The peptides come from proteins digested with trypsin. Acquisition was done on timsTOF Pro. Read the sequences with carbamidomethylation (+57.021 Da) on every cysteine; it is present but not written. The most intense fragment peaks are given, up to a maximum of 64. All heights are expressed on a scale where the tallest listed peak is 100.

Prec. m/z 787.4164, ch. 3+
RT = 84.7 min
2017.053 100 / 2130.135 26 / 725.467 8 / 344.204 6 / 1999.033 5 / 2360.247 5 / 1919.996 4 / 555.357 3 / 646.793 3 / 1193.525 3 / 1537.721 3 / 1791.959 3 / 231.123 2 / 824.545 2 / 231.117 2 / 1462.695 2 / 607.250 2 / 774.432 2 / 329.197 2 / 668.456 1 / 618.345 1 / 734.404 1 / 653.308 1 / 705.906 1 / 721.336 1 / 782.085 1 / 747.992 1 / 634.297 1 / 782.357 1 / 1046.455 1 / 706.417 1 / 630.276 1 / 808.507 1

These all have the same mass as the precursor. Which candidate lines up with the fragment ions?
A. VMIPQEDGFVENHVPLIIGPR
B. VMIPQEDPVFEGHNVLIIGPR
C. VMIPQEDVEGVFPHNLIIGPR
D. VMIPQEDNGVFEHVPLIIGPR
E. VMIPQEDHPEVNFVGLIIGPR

Answer: E
Matched b and y ions by option: 10 for A, 10 for B, 10 for C, 10 for D and 13 for E.

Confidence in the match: 99%
Explained peaks: 231.117 is b2; 329.197 is y3; 344.204 is b3; 555.357 is y5; 607.250 is internal-PQEDH; 668.456 is y6; 705.906 is y13 2+; 725.467 is y7; 774.432 is y14 2+; 824.545 is y8; 1791.959 is y16; 1919.996 is y17; 1999.033 is y18-H2O; 2017.053 is y18; 2130.135 is y19; 2360.247 is p